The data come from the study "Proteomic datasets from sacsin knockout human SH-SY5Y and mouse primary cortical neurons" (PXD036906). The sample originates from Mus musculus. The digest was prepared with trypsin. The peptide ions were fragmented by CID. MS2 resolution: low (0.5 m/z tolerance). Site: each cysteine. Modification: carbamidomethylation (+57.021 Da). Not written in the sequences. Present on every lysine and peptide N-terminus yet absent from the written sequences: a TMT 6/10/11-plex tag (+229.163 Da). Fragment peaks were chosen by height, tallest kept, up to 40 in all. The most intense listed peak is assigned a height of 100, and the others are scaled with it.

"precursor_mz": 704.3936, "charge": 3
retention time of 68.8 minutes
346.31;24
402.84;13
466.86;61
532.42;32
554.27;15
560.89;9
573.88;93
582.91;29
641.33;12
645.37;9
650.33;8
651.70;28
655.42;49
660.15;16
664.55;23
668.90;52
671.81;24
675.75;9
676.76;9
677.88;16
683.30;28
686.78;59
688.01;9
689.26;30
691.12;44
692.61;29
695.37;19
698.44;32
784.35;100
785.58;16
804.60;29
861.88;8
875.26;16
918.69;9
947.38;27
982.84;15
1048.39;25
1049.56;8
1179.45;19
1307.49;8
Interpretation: PQVHIQMTYPLQGLTR (high)
Modifications: only the fixed ones | Monoisotopic mass: 2110.1560 Da | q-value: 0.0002 | Protein's organism: Mus musculus | Residues whose order the peaks leave open: P1-V3, P10-G13, T15-R16
Ion assignments: 784.35: y7; 573.88: b8-18^2; 466.86: b6^2; 655.42: b9-18^2; 691.12: b4; 532.42: b7^2; 698.44: p-18^3; 582.91: b8^2; 947.38: y8; 1048.39: y9; 346.31: b4^2; 664.55: b9^2; 1179.45: y10; 554.27: b3; 402.84: b5^2; 918.69: b14^2; 645.37: y11-18^2; 1307.49: y11; 1049.56: y9 13C; 861.88: b13^2